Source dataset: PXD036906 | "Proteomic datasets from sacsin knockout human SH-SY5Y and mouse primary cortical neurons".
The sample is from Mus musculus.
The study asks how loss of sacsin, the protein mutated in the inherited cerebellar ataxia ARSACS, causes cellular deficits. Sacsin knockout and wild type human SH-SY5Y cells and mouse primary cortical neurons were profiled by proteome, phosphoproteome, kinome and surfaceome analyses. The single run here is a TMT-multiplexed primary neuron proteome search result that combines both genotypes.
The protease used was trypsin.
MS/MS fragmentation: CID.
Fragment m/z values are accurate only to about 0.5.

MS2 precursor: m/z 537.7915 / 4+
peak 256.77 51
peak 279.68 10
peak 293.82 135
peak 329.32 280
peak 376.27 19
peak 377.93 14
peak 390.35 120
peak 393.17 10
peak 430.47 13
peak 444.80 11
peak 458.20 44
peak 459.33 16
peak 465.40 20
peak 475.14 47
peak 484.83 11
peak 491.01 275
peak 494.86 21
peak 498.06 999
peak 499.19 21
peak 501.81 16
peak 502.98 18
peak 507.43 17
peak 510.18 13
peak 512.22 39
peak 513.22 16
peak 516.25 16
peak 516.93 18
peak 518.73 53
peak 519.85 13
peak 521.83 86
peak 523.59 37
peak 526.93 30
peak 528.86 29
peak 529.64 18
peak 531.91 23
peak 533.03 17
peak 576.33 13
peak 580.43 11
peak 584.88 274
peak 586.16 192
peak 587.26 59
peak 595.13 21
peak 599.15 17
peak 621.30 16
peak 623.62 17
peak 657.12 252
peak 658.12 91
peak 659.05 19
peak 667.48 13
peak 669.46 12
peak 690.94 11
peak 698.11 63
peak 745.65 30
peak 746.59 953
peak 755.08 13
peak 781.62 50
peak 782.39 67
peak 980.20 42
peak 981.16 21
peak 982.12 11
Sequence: [TMT6plex]-DIQAPGK[TMT6plex]PQC[Carbamidomethyl]FC[Carbamidomethyl]LR
Match probability: 0.99
Matched intensity: 78%
Bonds covered: 5 of 13
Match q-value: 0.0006
Protein match: Elongator complex protein 1 (Elp1, Q7TT37)
Residues: 14-27
Order not shown by the fragments: D1-I2, P5-K7, P8-C10, F11-R14
Peak annotations: y4 (595.13); y7 (980.20); y7++ (491.01); y10++ (746.59); y10+++ (498.06); y11++ (781.62); y11+++ (521.83); b2 (458.20); b3 (586.16); b3++ (293.82); b4 (657.12); b4++ (329.32); b7++ (584.88); b2 isotope (459.33); b3 isotope (587.26); b4 isotope (658.12); y7 isotope (981.16)